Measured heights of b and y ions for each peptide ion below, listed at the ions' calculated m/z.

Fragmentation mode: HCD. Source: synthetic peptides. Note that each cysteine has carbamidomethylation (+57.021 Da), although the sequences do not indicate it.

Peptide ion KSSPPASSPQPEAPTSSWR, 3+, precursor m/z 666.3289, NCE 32
1030.495 [100] y9
733.363 [85] y6
804.400 [46] y7
742.373 [45] b8
967.484 [38] b10
515.751 [36] y9^2
367.185 [16] y6^2
933.442 [13] y8
636.310 [11] y5
655.341 [10] b7
535.262 [8] y4
568.309 [8] b6
402.704 [5] y7^2
303.166 [4] b3
175.119 [3] y1
420.217 [3] b9^2
448.230 [3] y3
484.246 [3] b10^2
597.293 [3] b12^2
1264.617 [3] b13
216.134 [2] b2
249.140 [2] b5^2
400.219 [2] b4
532.772 [2] b11^2
628.307 [2] y11^2
632.812 [2] b13^2
847.910 [2] y16^2
891.426 [2] y17^2
1158.554 [2] y10
1193.580 [2] b12
284.658 [1] b6^2
361.198 [1] y2

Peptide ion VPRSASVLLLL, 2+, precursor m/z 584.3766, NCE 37
810.483 [100] b8
923.567 [86] b9
697.399 [45] b7
245.186 [25] y2
598.331 [11] b6
132.102 [7] y1
405.745 [6] b8^2
349.203 [5] b7^2
1036.651 [5] b10
299.669 [2] b6^2
353.230 [1] b3
511.299 [1] b5

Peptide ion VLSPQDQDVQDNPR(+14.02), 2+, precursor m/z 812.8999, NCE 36
1100.497 [100] y9
400.230 [76] y3
663.308 [65] y11^2
643.316 [63] y5
742.384 [62] y6
857.411 [58] y7
985.470 [46] y8
213.160 [38] b2
286.187 [38] y2
1325.608 [33] y11
515.257 [30] y4
1228.555 [23] y10
189.135 [13] y1
1412.640 [12] y12
300.192 [9] b3
706.824 [6] y12^2
614.781 [3] y10^2

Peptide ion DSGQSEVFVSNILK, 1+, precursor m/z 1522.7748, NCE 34
574.356 [100] y5
703.289 [73] b7
820.493 [66] y7
850.358 [52] b8
604.221 [46] b6
673.424 [42] y6
487.324 [33] y4
949.426 [33] b9
388.146 [26] b4
260.197 [21] y2
919.561 [20] y8
1263.585 [17] b12
475.178 [15] b5
373.281 [9] y3
1135.636 [9] y10
1407.748 [9] y13
1036.458 [8] b10
203.066 [5] b2
147.113 [4] y1
1048.604 [4] y9
1150.501 [4] b11
1320.716 [3] y12
1376.669 [2] b13

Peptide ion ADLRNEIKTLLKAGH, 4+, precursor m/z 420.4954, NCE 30
536.646 [100] y14^3
156.077 [94] y1
284.135 [92] y3
412.230 [73] y4
498.303 [68] y13^3
525.314 [66] y5
739.446 [57] y7
434.274 [51] y8^2
699.342 [44] b6
370.227 [39] y7^2
213.098 [37] y2
638.398 [35] y6
187.071 [27] b2
327.547 [25] y9^3
521.288 [23] b9^2
812.426 [23] b7
577.830 [18] b10^2
867.541 [15] y8
490.816 [14] y9^2
570.299 [11] b5
350.175 [10] b6^2
319.703 [9] y6^2
460.609 [9] y12^3
940.521 [9] b8
206.619 [8] y4^2
263.161 [5] y5^2

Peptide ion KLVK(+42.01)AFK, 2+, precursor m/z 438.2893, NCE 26
747.476 [100] y6
634.392 [81] y5
147.113 [33] y1
729.466 [26] b6
535.324 [22] y4
365.218 [17] y3
582.397 [17] b5
294.181 [13] y2
242.186 [7] b2
511.360 [6] b4
341.255 [4] b3